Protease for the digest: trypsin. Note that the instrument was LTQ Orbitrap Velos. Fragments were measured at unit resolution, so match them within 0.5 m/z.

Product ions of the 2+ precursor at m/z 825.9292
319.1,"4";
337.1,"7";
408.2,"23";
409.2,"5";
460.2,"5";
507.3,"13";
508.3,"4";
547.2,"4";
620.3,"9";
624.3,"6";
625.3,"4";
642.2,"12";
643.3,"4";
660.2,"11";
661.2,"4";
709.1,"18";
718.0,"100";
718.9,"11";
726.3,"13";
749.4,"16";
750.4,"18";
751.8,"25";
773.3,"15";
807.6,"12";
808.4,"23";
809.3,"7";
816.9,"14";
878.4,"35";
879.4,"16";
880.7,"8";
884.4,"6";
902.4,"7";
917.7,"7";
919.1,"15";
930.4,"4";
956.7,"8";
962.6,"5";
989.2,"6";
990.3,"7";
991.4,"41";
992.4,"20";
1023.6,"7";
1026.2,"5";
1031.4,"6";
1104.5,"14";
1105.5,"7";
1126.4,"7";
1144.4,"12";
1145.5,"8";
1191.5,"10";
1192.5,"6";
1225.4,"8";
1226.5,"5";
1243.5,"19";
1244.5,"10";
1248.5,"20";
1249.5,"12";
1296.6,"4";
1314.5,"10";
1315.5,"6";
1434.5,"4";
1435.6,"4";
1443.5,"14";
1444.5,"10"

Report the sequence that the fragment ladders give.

The precursor at m/z 825.9292, charge 2+, has a neutral mass of 1649.844 Da.

Beginning at water plus a proton (19.018), read the y ions from the C-terminus:
y(n) 337.1: +318.1 = a stretch of undetermined residues
y(n) 408.2: +71.1 = A
y(n) 507.3: +99.1 = V
y(n) 620.3: +113.0 = L/I
y(n) 749.4: +129.1 = E
y(n) 878.4: +129.0 = E
y(n) 991.4: +113.0 = L/I
y(n) 1104.5: +113.1 = L/I
y(n) 1191.5: +87.0 = S
y(n) 1248.5: +57.0 = G
y(n) 1434.5: +186.0 = W
The last y ion falls 216.4 short of MH+, which corresponds to maybe D + T, or E + S; order not shown

b fragments, read from the N-terminus, starting with one proton (1.007):
b(n) 460.2: +459.2 = a stretch of undetermined residues
b(n) 547.2: +87.0 = S
b(n) 660.2: +113.0 = L/I
b(n) 773.3: +113.1 = L/I
b(n) 902.4: +129.1 = E
b(n) 1031.4: +129.0 = E
b(n) 1144.4: +113.0 = L/I
b(n) 1243.5: +99.1 = V
b(n) 1314.5: +71.0 = A
b(n) 1443.5: +129.0 = E
Last b ion to whole peptide (MH+, less water): 189.3 = a stretch of undetermined residues

Result: <216.4>WGSLLEELVAE<189.3>, incomplete where a mass is shown. L stands for leucine or isoleucine, which have the same mass.

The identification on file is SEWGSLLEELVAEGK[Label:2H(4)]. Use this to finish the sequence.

SE accounts for the 216.4 gap (calc. 216.075).
GK[Label:2H(4)] accounts for the 189.3 gap (calc. 189.142).
Whole peptide: calculated 1649.845 Da, measured 1649.844.

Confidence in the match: 99%
Peak labels:
- 337.1: y(3)
- 408.2: y(4)
- 507.3: y(5)
- 620.3: y(6)
- 749.4: y(7)
- 878.4: y(8)
- 991.4: y(9)
- 1104.5: y(10)
- 1191.5: y(11)
- 1248.5: y(12)
- 1434.5: y(13)
- 718.0: y(13)^2+
- 460.2: b(4)
- 547.2: b(5)
- 660.2: b(6)
- 773.3: b(7)
- 902.4: b(8)
- 1031.4: b(9)
- 1144.4: b(10)
- 1243.5: b(11)
- 1314.5: b(12)
- 1443.5: b(13)
- 319.1: y(3)-H2O
- 642.2: b(6)-H2O
- 884.4: b(8)-H2O
- 1126.4: b(10)-H2O
- 1225.4: b(11)-H2O
- 1296.6: b(12)-H2O
- 816.9: prec-H2O^2+
- 409.2: y(4) isotope
- 508.3: y(5) isotope
- 643.3: b(6)-H2O isotope
- 661.2: b(6) isotope
- 879.4: y(8) isotope
- 992.4: y(9) isotope
- 1105.5: y(10) isotope
- 1145.5: b(10) isotope
- 1192.5: y(11) isotope
- 1226.5: b(11)-H2O isotope
- 1244.5: b(11) isotope
- 1249.5: y(12) isotope
- 1315.5: b(12) isotope
- 1435.6: y(13) isotope
- 1444.5: b(13) isotope